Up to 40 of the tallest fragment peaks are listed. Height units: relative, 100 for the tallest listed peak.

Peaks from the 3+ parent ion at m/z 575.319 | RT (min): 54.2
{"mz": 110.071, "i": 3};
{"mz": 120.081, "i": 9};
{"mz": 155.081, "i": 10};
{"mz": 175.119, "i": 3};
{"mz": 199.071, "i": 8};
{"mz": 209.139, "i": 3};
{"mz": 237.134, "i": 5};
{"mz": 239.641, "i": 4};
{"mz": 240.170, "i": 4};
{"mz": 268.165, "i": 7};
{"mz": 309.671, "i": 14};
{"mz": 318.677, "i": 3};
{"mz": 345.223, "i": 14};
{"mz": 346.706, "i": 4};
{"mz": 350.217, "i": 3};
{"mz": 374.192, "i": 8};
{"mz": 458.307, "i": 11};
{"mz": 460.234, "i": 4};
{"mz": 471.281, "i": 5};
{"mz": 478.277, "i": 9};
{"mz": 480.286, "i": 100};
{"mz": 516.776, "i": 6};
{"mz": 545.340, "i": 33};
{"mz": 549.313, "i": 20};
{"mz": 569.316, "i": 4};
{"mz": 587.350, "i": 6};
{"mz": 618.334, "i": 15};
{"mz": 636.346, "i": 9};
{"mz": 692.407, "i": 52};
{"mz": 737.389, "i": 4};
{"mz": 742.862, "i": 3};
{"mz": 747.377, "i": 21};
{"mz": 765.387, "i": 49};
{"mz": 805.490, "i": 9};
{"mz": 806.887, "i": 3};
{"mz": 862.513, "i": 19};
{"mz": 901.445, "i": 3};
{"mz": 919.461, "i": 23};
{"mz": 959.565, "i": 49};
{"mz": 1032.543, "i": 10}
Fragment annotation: y1 = 175.119, y3 = 345.223, y4 = 458.307, y5 = 545.340, y6 = 692.407, y6^2 = 346.706, y7 = 805.490, y8 = 862.513, y9 = 959.565, y9^2 = 480.286, b2 = 237.134, b3 = 350.217, b4 = 478.277, b4^2 = 239.641, b5 = 549.313, b6 = 636.346, b6^2 = 318.677, b7 = 765.387, b9 = 919.461, b9^2 = 460.234, b10 = 1032.543, b10^2 = 516.776, y9-H2O^2 = 471.281, b6-H2O = 618.334, b6-H2O^2 = 309.671, b7-H2O = 747.377, b7-H2O^2 = 374.192, b9-H2O = 901.445, a2 = 209.139, a7 = 737.389, precursor-H2O^3 = 569.316, int(PG) = 155.081, int(PGL) = 268.165, immonium H = 110.071, immonium F = 120.081
Best hit: HVLQASEPGLFSLGLR (very high)
Formula: C78H126N22O22
Measured neutral mass: 1722.935 Da
Stretches of unproven order: H1-V2, G14-L15

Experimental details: Origin (species): Homo sapiens. Tandem mass spectra were obtained by HCD.